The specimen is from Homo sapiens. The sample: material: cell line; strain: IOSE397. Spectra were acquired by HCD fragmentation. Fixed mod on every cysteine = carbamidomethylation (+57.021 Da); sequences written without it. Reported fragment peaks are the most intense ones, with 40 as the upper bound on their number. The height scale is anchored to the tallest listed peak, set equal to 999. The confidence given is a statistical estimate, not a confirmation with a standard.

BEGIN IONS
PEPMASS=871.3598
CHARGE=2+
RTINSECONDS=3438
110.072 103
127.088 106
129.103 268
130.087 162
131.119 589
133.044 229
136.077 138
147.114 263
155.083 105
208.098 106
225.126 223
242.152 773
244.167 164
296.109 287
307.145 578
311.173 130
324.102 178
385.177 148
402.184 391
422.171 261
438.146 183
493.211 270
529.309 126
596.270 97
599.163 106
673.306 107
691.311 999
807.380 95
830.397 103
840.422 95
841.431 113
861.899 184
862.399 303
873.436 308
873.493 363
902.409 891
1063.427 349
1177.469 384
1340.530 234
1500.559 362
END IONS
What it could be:
- LQCYN[+0.9840]CPNPTADCK: 0.80
- LQCYNCPN[+0.9840]PTADCK: 0.20
Too few site-determining ions to place the modification firmly.
Interpreted peaks, taking the likeliest candidate:
y1-18 129.10
y1-17 130.09
imm C(cam) 133.04
imm Y 136.08
y1 147.11
b2-17 225.13
b2 242.15
internal CY-28 296.11
y2 307.15
internal CY 324.10
internal PTAD 385.18
b3 402.18
y3 422.17
y4 493.21
internal PNPTAD 596.27
internal CYN[+0.9840]C 599.16
y6-18 673.31
y6 691.31
y8 902.41
y10 1177.47
y11 1340.53
y12 1500.56